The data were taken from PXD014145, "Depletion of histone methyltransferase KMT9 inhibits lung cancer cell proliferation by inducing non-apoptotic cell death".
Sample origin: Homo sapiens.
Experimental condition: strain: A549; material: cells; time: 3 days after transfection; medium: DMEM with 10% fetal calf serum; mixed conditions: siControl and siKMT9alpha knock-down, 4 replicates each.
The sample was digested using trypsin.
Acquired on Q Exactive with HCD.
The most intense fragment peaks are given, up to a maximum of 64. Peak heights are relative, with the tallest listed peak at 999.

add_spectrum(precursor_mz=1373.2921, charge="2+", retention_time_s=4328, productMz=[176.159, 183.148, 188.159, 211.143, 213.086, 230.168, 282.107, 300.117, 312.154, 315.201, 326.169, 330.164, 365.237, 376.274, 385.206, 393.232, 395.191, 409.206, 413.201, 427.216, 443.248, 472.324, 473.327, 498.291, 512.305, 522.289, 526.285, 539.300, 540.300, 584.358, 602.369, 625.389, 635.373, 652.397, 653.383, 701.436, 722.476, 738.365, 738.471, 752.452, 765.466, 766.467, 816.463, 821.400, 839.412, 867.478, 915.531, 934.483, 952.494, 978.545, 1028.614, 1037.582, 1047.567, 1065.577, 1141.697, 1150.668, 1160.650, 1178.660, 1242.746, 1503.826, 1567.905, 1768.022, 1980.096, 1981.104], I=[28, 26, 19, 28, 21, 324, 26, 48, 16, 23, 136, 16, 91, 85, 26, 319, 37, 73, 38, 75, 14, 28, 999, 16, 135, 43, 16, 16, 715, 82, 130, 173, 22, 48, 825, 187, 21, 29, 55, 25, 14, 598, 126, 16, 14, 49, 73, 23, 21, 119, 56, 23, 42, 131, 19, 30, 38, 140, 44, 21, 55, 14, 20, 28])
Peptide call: [+229.1629]-YFILPDSLPLDTLLVDVEPK[+229.1629] [0.99]
Error: +1.4 ppm; Matched intensity: 92%; Backbone bonds with an ion: 16 of 19; Source protein: Small nuclear ribonucleoprotein Sm D1 (SNRPD1, P62314); Position in protein: 67-86; Observed mass: 2744.570 Da
Fragment assignments: 376.274 [y1 +K[+229.1629]] | 473.327 [y2 +P] | 602.369 [y3 +E] | 701.436 [y4 +V] | 816.463 [y5 +D] | 915.531 [y6 +V] | 1028.614 [y7 +L] | 1141.697 [y8 +L] | 1242.746 [y9 +T] | 1567.905 [y12 +PLD] | 1768.022 [y14 +SL] | 1980.096 [y16 +PD] | 393.232 [b1 +[+229.1629]-Y] | 540.300 [b2 +F] | 653.383 [b3 +I] | 766.467 [b4 +L] | 978.545 [b6 +PD] | 1065.577 [b7 +S] | 1178.660 [b8 +L] | 1503.826 [b11 +PLD] | 584.358 [y3-H2O] | 522.289 [b2-H2O] | 635.373 [b3-H2O] | 1047.567 [b7-H2O] | 1160.650 [b8-H2O] | 365.237 [a1] | 512.305 [a2] | 625.389 [a3] | 738.471 [a4] | 1037.582 [a7] | 1150.668 [a8] | 183.148 [int. LP-CO] | 211.143 [int. LP] | 213.086 [int. PD] | 282.107 [int. PDS-H2O] | 300.117 [int. PDS] | 312.154 [int. LDT-H2O] | 326.169 [int. LPD] | 330.164 [int. LDT] | 413.201 [int. LPDS] | 427.216 [int. PLDT] | 443.248 [int. LDTL] | 230.168 [whole tag] | 1981.104 [y16 iso1]